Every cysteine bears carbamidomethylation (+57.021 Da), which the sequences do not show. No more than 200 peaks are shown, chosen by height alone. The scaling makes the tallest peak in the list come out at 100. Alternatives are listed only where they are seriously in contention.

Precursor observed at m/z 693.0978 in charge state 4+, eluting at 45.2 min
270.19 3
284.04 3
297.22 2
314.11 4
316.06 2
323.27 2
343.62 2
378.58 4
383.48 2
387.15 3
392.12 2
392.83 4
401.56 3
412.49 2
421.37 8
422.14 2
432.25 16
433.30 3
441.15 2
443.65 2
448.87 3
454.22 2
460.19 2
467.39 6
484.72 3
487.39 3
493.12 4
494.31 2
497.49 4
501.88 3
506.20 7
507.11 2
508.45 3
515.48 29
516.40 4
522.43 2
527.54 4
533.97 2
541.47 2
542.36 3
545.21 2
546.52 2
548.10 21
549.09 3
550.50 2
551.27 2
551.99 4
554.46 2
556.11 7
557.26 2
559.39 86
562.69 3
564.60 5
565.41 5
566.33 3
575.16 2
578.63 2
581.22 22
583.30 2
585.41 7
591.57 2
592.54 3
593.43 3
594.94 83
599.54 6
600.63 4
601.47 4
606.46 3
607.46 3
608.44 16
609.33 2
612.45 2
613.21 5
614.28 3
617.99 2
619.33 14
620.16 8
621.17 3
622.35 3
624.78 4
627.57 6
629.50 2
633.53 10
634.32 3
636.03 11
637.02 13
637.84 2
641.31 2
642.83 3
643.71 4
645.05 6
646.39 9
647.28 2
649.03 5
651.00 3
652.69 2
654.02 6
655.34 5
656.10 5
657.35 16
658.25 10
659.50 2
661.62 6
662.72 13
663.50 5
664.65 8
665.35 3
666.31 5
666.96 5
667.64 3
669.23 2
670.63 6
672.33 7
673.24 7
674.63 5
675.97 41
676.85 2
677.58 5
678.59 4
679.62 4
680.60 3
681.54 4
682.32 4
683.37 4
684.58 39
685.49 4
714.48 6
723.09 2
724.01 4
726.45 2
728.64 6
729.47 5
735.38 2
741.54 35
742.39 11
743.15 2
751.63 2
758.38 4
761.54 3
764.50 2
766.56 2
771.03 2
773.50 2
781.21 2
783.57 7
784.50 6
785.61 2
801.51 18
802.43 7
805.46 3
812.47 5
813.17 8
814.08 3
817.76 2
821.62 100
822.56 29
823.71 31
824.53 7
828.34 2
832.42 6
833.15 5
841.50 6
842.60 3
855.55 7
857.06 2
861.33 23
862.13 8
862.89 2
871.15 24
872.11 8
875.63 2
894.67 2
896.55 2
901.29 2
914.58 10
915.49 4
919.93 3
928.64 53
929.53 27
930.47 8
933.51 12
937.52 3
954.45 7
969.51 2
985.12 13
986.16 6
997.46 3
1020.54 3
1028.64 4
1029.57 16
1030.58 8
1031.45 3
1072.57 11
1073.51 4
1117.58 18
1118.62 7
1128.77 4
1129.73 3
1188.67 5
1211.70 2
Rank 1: STLGKNISIDVCSECHPFYTGKQK, 0.40 / STLGKNLSIDVCSECHPFYTGKQK, 0.35 / STIGKNISLDVCSECHPFYTGKQK, 0.10 / STLGKNLSLDVCSECHPFYTGKQK, 0.10
I/L variants: identical fragment masses.
Neutral mass: 2768.362 Da
Peak labels (top candidate): 487.39 -> b5, 515.48 -> b10++, 548.10 -> y13+++, 581.22 -> y14+++, 619.33 -> y15+++, 633.53 -> y10++, 636.03 -> b12-H2O++, 657.35 -> y16+++, 714.48 -> b7, 741.54 -> y12++, 801.51 -> b8, 802.43 -> b8 isotope, 821.62 -> y13++, 823.71 -> y21+++, 861.33 -> y22+++, 871.15 -> y14++, 914.58 -> b9, 915.49 -> b9 isotope, 928.64 -> y15++, 985.12 -> y16++, 1029.57 -> b10, 1030.58 -> b10 isotope

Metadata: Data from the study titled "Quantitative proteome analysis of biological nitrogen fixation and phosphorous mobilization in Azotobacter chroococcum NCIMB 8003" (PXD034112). Recorded for this sample: organism: Azotobacter chroococcum; strain: NCIMB 8003; material: cells. Protein digestion was performed with trypsin. How were the spectra acquired? On Orbitrap Fusion, using CID. Low-resolution MS/MS; allow 0.5 m/z on fragment masses.